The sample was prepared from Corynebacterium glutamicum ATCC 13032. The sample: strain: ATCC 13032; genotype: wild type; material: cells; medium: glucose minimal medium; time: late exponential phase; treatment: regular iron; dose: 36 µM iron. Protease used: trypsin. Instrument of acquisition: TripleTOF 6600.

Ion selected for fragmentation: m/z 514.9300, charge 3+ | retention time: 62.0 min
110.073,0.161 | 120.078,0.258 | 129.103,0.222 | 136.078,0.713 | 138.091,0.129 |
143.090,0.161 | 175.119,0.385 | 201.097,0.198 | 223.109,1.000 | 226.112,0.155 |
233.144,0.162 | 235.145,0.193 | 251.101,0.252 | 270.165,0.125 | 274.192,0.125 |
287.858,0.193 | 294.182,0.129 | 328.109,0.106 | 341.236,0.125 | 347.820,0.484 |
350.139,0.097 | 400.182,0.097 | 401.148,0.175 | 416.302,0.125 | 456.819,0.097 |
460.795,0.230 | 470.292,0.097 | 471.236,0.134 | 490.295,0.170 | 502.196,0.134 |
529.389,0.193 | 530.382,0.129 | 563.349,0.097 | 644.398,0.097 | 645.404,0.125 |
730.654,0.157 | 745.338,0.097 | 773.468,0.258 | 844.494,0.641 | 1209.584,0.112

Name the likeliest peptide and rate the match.
SYADYVAEDIKIR, 0.99

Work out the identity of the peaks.
223.109 [a2], 136.078 [imm. Y], 844.494 [y7], 175.119 [y1], 251.101 [b2], 529.389 [y4], 416.302 [y3], 644.398 [y5]

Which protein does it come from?
Small ribosomal subunit protein uS3 (rpsC, Q8NT01), residues 27 to 39.

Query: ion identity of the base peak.
Identity of m/z 223.109: a2 - the first 2 residues (SY), charge 1+, minus CO.

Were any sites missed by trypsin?
After K11; 1 in total.